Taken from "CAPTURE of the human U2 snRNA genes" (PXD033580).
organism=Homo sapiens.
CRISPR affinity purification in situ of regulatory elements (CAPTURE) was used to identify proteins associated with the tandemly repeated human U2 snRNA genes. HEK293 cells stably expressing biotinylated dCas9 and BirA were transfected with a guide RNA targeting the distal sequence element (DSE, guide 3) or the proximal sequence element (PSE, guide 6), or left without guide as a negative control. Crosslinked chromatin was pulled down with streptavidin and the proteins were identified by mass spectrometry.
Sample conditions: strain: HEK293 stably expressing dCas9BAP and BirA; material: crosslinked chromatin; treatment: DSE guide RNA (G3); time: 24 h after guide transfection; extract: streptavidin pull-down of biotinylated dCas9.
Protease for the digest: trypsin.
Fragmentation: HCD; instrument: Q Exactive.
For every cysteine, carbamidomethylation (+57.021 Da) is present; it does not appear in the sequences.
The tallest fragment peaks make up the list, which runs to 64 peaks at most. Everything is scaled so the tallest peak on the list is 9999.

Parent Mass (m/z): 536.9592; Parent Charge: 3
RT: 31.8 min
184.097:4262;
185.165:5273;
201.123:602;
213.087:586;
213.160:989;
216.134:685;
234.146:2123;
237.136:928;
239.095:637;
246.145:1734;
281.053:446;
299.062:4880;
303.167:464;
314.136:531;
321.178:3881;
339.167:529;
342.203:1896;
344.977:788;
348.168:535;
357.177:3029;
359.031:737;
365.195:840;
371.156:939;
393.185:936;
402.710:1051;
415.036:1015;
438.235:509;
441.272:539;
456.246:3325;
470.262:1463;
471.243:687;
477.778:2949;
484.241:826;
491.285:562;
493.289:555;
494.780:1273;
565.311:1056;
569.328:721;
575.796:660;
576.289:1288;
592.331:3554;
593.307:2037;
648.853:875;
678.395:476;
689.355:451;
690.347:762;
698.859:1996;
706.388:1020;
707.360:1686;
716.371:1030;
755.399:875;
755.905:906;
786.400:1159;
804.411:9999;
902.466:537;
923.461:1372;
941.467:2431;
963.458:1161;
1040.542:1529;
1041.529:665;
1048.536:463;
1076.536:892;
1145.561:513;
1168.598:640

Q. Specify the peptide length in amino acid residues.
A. 14 residues in total.

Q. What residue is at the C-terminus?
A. K, that is, lysine.

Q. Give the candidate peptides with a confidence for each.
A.
  VLK[Succinyl]QVHPDTGISSK, 90%

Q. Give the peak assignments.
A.
m/z 234.146: y2
m/z 321.178: y3
m/z 491.285: y5
m/z 246.145: y5^2
m/z 592.331: y6
m/z 707.360: y7
m/z 804.411: y8
m/z 402.710: y8^2
m/z 941.467: y9
m/z 471.243: y9^2
m/z 1040.542: y10
m/z 1168.598: y11
m/z 698.859: y12^2
m/z 755.399: y13^2
m/z 213.160: b2
m/z 441.272: b3
m/z 569.328: b4
m/z 216.134: y2-H2O
m/z 303.167: y3-H2O
m/z 689.355: y7-H2O
m/z 786.400: y8-H2O
m/z 923.461: y9-H2O
m/z 575.796: y11-H2O^2
m/z 576.289: y11-NH3^2
m/z 690.347: y12-NH3^2
m/z 185.165: a2
m/z 201.123: IS internal
m/z 213.087: PD internal
m/z 237.136: VH internal
m/z 314.136: PDT internal
m/z 342.203: LK[Succinyl] internal
m/z 357.177: K[Succinyl]Q internal
m/z 365.195: QVH internal
m/z 371.156: PDTG internal
m/z 456.246: K[Succinyl]QV internal
m/z 470.262: LK[Succinyl]Q internal
m/z 484.241: PDTGI internal
m/z 593.307: K[Succinyl]QVH internal
m/z 755.905: y13^2 M+1

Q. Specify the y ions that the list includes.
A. y2, y3, y5, y6, y7, y8, y9, y10, y11, y12 and y13.